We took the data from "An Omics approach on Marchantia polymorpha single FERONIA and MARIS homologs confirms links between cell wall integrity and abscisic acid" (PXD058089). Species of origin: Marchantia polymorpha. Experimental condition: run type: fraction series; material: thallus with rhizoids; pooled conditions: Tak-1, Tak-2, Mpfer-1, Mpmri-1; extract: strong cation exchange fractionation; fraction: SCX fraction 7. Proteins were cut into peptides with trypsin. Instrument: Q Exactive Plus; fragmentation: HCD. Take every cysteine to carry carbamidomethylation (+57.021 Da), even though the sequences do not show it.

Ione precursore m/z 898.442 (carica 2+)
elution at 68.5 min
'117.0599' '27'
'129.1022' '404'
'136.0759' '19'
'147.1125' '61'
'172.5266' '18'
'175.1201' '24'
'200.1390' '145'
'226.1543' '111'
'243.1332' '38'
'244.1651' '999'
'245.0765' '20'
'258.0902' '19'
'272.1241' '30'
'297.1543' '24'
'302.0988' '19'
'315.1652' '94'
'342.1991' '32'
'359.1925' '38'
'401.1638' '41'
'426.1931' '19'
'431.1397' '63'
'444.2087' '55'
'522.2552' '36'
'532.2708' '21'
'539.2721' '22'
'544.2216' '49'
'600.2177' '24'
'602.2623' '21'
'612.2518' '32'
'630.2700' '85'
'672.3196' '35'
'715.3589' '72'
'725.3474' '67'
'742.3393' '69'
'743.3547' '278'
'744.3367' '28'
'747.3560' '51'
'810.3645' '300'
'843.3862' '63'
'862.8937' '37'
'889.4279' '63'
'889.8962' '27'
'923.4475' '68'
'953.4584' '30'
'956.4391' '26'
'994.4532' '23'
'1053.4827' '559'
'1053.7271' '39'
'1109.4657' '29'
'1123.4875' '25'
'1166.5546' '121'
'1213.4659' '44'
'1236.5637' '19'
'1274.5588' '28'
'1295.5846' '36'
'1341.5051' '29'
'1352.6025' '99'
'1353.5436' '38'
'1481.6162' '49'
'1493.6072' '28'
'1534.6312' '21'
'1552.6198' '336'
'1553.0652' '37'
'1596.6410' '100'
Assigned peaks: 129.1022 -> y1-18; 136.0759 -> imm. Y; 147.1125 -> y1; 200.1390 -> b2; 226.1543 -> y2-18; 244.1651 -> y2; 297.1543 -> b3-18; 302.0988 -> internal DEG; 315.1652 -> b3; 359.1925 -> y3; 426.1931 -> b4-18; 431.1397 -> internal DEGE; 444.2087 -> b4; 522.2552 -> y4; 630.2700 -> b6; 715.3589 -> a7; 725.3474 -> b7-18; 742.3393 -> y6; 743.3547 -> b7; 843.3862 -> y7; 889.4279 -> parent-18^2
Candidate sequences:
1. AKDEGELPLTGYYDPK, probability 99%
Calculated monoisotopic mass: 1794.8676 Da | Backbone bonds with an ion: 11 of 15 | Protein: 6-phosphogluconate dehydrogenase, decarboxylating (Mp_6g16320, A0AAF6BSN3) | Residues: 49-64 | Protein's organism: Marchantia polymorpha | Measured neutral mass: 1794.869 Da | Residues whose order the peaks leave open: A1-K2, G5-E6, P8-L9, G11-Y12